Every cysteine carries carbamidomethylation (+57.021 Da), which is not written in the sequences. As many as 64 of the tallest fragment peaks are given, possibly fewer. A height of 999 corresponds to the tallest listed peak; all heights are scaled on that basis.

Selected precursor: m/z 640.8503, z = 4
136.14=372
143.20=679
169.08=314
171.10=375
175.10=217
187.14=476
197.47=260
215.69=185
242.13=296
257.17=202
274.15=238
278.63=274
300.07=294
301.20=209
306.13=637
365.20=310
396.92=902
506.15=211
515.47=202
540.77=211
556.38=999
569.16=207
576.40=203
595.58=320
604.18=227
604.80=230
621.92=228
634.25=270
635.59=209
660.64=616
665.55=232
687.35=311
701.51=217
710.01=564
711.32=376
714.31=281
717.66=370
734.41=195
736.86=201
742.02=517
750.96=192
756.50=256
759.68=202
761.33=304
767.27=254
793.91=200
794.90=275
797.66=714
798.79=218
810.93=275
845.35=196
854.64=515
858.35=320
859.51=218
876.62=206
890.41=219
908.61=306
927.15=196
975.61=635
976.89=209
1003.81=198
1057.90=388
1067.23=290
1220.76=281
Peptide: AVAAAVKPGDVVYVEAIDPAKGTYR
Reliability: 90%
Elemental formula: C116H186N30O35
Calculated mass: 2559.3697 Da
Bonds covered: 8 of 24
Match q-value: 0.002
Species: Methylorubrum extorquens
Measured neutral mass: 2559.372 Da
Explained peaks:
136.14=372 imm Y
143.20=679 a2+
169.08=314 ?
171.10=375 b2+
175.10=217 y1+
187.14=476 ?
197.47=260 ?
215.69=185 ?
242.13=296 b3+
257.17=202 ?
274.15=238 ?
278.63=274 ?
300.07=294 ?
301.20=209 ?
306.13=637 b7++
365.20=310 ?
396.92=902 y7++
506.15=211 ?
515.47=202 ?
540.77=211 ?
556.38=999 ?
569.16=207 ?
576.40=203 ?
595.58=320 ?
604.18=227 ?
604.80=230 ?
621.92=228 ?
634.25=270 ?
635.59=209 ?
660.64=616 y12++
665.55=232 ?
687.35=311 ?
701.51=217 ?
710.01=564 ?
711.32=376 ?
714.31=281 ?
717.66=370 ?
734.41=195 ?
736.86=201 ?
742.02=517 y13++ or b23+++
750.96=192 ?
756.50=256 ?
759.68=202 ?
761.33=304 ?
767.27=254 ?
793.91=200 ?
794.90=275 ?
797.66=714 y23+++
798.79=218 ?
810.93=275 ?
845.35=196 ?
854.64=515 ?
858.35=320 ?
859.51=218 ?
876.62=206 ?
890.41=219 y8-NH3+
908.61=306 ?
927.15=196 y17++
975.61=635 y18++
976.89=209 ?
1003.81=198 ?
1057.90=388 ?
1067.23=290 ?
1220.76=281 y11+

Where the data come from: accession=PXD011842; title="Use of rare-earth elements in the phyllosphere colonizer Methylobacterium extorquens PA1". This one is from Methylorubrum extorquens PA1. Recorded for this sample: strain: PA1; material: bacterial cells. Protein digestion was performed with trypsin. The peptide ions were fragmented by HCD; the mass spectrometer was Orbitrap Fusion. Expect fragment mass errors of up to 0.5 m/z.